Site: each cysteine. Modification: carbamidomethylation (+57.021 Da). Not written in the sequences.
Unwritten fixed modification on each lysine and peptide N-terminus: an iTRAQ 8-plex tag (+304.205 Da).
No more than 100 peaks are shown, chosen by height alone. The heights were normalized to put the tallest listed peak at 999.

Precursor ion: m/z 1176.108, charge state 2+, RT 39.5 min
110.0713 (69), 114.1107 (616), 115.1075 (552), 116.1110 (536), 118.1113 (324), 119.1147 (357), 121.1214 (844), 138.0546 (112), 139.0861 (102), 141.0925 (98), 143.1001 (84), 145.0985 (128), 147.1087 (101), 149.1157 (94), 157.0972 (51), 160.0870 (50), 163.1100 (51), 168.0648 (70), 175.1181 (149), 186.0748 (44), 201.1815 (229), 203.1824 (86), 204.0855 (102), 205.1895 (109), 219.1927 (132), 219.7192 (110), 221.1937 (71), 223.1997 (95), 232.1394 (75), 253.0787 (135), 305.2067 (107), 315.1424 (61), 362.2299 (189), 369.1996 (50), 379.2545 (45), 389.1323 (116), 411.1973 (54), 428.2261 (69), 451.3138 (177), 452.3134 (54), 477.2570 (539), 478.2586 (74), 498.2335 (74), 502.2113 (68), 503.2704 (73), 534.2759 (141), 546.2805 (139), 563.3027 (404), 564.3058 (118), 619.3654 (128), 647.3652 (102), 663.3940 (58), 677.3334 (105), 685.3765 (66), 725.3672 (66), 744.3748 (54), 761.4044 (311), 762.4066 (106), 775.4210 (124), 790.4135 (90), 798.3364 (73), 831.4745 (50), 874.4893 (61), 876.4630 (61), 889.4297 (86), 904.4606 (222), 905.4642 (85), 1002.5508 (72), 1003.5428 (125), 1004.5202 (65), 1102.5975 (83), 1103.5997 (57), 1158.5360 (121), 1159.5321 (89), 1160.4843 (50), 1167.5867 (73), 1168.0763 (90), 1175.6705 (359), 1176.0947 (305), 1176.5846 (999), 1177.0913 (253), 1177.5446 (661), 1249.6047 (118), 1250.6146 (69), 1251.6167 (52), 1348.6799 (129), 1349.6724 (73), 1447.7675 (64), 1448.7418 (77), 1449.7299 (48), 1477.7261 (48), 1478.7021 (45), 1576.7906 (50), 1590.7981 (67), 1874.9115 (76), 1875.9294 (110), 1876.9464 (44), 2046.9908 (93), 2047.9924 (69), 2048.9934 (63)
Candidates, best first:
1. GDGLQEVVSCGALPTPPHGR (99%)
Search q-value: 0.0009 | Organism: Penaeus vannamei | Measured neutral mass: 2350.201 Da | Residues the ladder does not order: S9-C10, G11-A12, P14-T15
Ions assigned:
110.0713 → H immonium
114.1107 → reporter ion
115.1075 → reporter ion
116.1110 → reporter ion
118.1113 → reporter ion
119.1147 → reporter ion
121.1214 → reporter ion
175.1181 → y1
232.1394 → y2
362.2299 → b1
369.1996 → y3
477.2570 → b2
478.2586 → b2 isotope
534.2759 → b3
546.2805 → y5-NH3
563.3027 → y5
564.3058 → y5 isotope
619.3654 → a4
647.3652 → b4
744.3748 → y7-NH3
761.4044 → y7
762.4066 → y7 isotope
775.4210 → b5
874.4893 → y8
876.4630 → a6
904.4606 → b6
905.4642 → b6 isotope
1002.5508 → y10
1003.5428 → b7
1102.5975 → b8
1103.5997 → b8 isotope
1167.5867 → precursor-NH3^2+
1176.0947 → precursor^2+
1249.6047 → y12
1250.6146 → y12 isotope
1251.6167 → y12 2nd isotope
1348.6799 → y13
1349.6724 → y13 isotope
1447.7675 → y14
1449.7299 → a12
1477.7261 → b12
1576.7906 → y15
1590.7981 → b13
1874.9115 → y18
1875.9294 → y18 isotope
1876.9464 → y18 2nd isotope

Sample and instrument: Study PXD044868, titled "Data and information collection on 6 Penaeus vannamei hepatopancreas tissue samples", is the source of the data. The sample is from Penaeus vannamei. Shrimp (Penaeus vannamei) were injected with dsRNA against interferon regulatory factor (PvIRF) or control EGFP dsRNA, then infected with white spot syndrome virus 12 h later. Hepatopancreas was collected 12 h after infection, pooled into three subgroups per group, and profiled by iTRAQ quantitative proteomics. Sample conditions: material: hepatopancreas; treatment: white spot syndrome virus infection; time: 12 h post infection. The proteins had been digested by trypsin. Which instrument? Q Exactive HF.